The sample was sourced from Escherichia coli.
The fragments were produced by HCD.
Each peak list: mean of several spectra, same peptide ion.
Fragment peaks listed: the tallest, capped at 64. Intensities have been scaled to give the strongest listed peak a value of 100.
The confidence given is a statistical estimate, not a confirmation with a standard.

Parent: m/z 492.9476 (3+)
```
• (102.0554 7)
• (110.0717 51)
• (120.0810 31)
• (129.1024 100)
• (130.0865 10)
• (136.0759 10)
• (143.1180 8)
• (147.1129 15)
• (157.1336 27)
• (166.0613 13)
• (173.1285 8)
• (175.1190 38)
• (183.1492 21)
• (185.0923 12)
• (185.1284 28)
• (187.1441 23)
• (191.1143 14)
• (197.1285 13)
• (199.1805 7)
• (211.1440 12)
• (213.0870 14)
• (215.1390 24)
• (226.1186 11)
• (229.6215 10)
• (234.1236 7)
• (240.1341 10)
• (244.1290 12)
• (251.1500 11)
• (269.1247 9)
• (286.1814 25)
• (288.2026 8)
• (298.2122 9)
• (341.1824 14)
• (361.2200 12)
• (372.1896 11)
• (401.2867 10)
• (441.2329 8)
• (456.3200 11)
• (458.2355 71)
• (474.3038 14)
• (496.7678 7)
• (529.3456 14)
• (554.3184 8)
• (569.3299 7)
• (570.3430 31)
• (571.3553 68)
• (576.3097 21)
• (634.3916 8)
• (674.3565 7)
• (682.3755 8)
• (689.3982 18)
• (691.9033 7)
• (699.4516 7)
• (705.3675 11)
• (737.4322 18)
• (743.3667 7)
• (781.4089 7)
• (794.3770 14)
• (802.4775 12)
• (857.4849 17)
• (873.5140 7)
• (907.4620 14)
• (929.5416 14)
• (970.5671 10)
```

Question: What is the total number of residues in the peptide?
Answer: Number of residues: 13.

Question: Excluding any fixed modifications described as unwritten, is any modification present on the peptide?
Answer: No, none.

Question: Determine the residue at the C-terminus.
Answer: Arginine, written R.

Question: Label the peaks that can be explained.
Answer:
175.1190	y1+
288.2026	y2+
401.2867	y3+
529.3456	y4+
857.4849	y7+
970.5671	y8+
554.3184	y9++
682.3755	y12++
185.1284	b2+
157.1336	a2+
110.0717	imm H

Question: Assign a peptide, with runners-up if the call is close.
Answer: {"IAANHIDNVQIIR": 0.99}

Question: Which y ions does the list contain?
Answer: y1, y2, y3, y4, y7, y8, y9 and y12.

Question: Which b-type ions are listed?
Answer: b2.

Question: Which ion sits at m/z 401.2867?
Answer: m/z 401.2867 = y3+; the last 3 residues (IIR), charge 1+.

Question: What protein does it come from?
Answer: tRNA/tmRNA (uracil-C(5))-methyltransferase (trmA, P23003), residues 252 to 264.